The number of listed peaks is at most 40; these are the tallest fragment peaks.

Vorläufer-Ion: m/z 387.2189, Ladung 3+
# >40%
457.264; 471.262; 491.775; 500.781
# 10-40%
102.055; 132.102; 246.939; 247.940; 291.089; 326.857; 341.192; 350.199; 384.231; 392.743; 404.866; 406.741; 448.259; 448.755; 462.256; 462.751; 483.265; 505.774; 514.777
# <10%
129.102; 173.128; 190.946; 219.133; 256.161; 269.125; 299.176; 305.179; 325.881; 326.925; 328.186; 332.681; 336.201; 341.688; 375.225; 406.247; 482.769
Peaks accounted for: 132.102 [y1], 219.133 [y2], 350.199 [b5²⁺], 406.741 [b6²⁺], 471.262 [b7²⁺], 514.777 [b8²⁺], 269.125 [b2-NH3], 341.192 [b5-H2O²⁺], 341.688 [b5-NH3²⁺], 462.256 [b7-H2O²⁺], 462.751 [b7-NH3²⁺], 505.774 [b8-H2O²⁺], 102.055 [a1]
Match: ERKERLESL
Conf.: secure
Explained intensity: 35%
Bond coverage: 4 of 8
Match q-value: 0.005
Protein: Eukaryotic translation initiation factor 3 subunit A (EIF3A, Q14152)
Observed mass: 1158.635 Da
Order taken from the database: E1-R5

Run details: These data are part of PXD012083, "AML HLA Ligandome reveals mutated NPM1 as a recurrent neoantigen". The sample under study is from Homo sapiens. Sample details: material: peripheral blood mononuclear cells; clinical group: acute myeloid leukemia; extract: HLA-bound peptides (immunoprecipitation). Protease treatment was omitted before the peptides were measured. The spectra were recorded with HCD fragmentation.